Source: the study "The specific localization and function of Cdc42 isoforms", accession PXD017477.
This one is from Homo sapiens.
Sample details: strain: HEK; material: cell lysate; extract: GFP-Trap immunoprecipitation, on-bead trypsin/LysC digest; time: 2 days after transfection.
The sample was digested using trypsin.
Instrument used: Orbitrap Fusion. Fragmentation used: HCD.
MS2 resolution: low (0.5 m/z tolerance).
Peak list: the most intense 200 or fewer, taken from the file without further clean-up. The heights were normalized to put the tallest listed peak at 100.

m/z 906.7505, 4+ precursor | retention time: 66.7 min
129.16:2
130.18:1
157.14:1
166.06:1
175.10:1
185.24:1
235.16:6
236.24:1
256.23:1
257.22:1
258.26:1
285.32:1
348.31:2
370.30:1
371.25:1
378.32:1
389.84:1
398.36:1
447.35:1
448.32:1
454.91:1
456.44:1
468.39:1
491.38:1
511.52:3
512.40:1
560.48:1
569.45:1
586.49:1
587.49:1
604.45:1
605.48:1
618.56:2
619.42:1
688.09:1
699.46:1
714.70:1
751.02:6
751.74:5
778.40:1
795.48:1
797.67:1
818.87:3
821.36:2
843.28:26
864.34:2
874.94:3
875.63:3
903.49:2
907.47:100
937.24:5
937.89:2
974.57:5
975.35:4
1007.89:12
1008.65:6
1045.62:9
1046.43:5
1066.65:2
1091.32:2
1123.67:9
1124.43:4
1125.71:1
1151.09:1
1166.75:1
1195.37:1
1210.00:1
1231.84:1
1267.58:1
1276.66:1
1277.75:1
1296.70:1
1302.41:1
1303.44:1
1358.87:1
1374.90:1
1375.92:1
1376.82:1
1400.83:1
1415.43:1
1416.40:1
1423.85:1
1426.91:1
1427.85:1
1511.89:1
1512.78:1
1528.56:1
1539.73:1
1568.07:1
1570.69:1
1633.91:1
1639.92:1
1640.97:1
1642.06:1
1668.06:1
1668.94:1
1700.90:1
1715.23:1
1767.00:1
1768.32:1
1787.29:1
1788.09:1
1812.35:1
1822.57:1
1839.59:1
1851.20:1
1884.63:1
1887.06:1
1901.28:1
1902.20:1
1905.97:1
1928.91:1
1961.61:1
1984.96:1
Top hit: KKPHIVISMPQDFRPVSSIIDVDILPETHRR (99%)
Modifications: none; Precursor mass error: -1.1 ppm; Cleavages seen: 13 of 30; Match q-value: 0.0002; Protein's organism: Homo sapiens; Order not shown by the fragments: V6-S8, P10-D12, F13-D21, V22-D23, P26-E27, T28-H29
Annotation:
* 175.10 = y1
* 166.06 = y2++
* 285.32 = y4++
* 795.48 = y6
* 398.36 = y6++
* 511.52 = y8++
* 618.56 = y10++
* 1125.71 = y19++
* 751.02 = y19+++
* 864.34 = y22+++
* 1007.89 = y26+++
* 1045.62 = y27+++
* 1091.32 = y28+++
* 1123.67 = y29+++
* 257.22 = b2
* 129.16 = b2++
* 491.38 = b4
* 604.45 = b5
* 903.49 = b8
* 1374.90 = b12
* 688.09 = b12++
* 1195.37 = b21++
* 1302.41 = b23++
* 157.14 = y1-H2O
* 778.40 = y6-NH3
* 875.63 = a8
* 1375.92 = b12 isotope